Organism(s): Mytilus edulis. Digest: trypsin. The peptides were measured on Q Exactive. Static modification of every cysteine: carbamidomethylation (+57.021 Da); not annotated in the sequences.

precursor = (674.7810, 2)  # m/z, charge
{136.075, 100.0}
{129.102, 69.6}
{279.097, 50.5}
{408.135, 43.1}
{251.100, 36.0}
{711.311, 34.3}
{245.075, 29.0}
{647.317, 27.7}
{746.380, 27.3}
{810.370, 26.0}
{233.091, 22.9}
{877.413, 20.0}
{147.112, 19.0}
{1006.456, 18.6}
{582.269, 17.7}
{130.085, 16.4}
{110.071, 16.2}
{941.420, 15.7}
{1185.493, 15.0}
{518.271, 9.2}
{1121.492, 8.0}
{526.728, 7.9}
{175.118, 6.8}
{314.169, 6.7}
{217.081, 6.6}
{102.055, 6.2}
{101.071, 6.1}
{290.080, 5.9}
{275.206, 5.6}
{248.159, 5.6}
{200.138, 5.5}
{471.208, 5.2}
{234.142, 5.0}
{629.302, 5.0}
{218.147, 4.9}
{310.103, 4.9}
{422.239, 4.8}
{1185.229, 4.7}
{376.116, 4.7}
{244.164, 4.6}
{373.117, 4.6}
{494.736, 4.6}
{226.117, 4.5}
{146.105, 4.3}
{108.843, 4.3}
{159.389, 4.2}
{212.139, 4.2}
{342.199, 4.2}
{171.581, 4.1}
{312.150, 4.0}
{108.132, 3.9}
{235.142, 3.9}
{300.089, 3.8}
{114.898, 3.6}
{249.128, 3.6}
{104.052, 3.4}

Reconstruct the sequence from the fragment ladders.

Neutral precursor mass: 1347.547 Da, from m/z 674.7810 at charge 2+.

y series, C-terminal residue first, counted from water plus a proton (19.018):
y1 147.112: +128.094 = K
y2 275.206: +128.094 = K
y3 422.239: +147.033 = M(+15.99)
y4 582.269: +160.030 = C(+57.02)
y5 711.311: +129.042 = E
y6 810.370: +99.059 = V
y7 941.420: +131.050 = M
y9 1185.493: +244.073 = a gap that could be D + E, or M(+15.99) + P
From: last y ion; to: whole peptide (MH+); difference: 163.06 = Y

The b-ion series, read from the N-terminus, with a start of 1.007 (one proton):
b2 279.097: +278.090 = a gap that could be D + Y, or F + M, or M + M(+15.99)
b3 408.135: +129.038 = E

Between the cleavages of b 279.097 and y 1185.493, by the precursor mass: 115.03 = D

The match is the peptide YDEMVECM[+15.9949]KK. Its calculated mass is 1347.551 Da.

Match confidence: 99%
Annotated peaks: immonium E = 102.055; immonium M = 104.052; y1-H2O = 129.102; y1-NH3 = 130.085; immonium Y = 136.075; y1 = 147.112; int DE-CO = 217.081; int DE = 245.075; a2 = 251.100; y2 = 275.206; b2 = 279.097; int EC = 290.080; int DEM = 376.116; b3 = 408.135; y3 = 422.239; y7++ = 471.208; y4-CH4SO = 518.271; y8-H2O++ = 526.728; y4 = 582.269; y5-CH4SO = 647.317; y5 = 711.311; y6-CH4SO = 746.380; y6 = 810.370; y7 = 941.420; y8-CH4SO = 1006.456; y9-CH4SO = 1121.492; y9 = 1185.493